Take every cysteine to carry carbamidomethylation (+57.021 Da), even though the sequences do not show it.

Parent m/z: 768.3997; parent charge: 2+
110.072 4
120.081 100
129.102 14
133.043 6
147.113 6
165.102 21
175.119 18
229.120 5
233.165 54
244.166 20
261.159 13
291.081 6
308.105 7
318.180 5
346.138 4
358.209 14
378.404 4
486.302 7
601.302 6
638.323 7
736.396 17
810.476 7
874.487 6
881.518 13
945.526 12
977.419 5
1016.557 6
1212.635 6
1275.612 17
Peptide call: FLGDSAAGM[Oxidation]AIKNPK, 99%
Mass error: +2.3 ppm | Intensity explained: 73% | Protein's organism: Mus musculus | Stretches of unproven order: F1-L2, D4-S5, G8-I11
Assignments: Imm-F at 120.081; y1-H2O at 129.102; y1 at 147.113; a2 at 233.165; y2 at 244.166; b2 at 261.159; b3 at 318.180; y3 at 358.209; y4 at 486.302; y12-NH3^2 at 601.302; y13^2 at 638.323; parent-CH4SO^2 at 736.396; y8 at 874.487; y9-CH4SO at 881.518; y9 at 945.526; y10 at 1016.557

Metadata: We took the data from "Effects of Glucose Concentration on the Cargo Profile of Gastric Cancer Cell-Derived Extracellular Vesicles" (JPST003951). The sample under study is from Mus musculus. EVs isolated from conditioned media of GAN-KP cells; proteins analysed by LC-MS/MS on a Q Exactive and searched against SwissProt Mus musculus. Sample details: strain: GAN-KP gastric cancer cells; material: extracellular vesicles from conditioned medium. The proteins were cleaved with trypsin. The mass spectrometer used for acquisition was Q Exactive.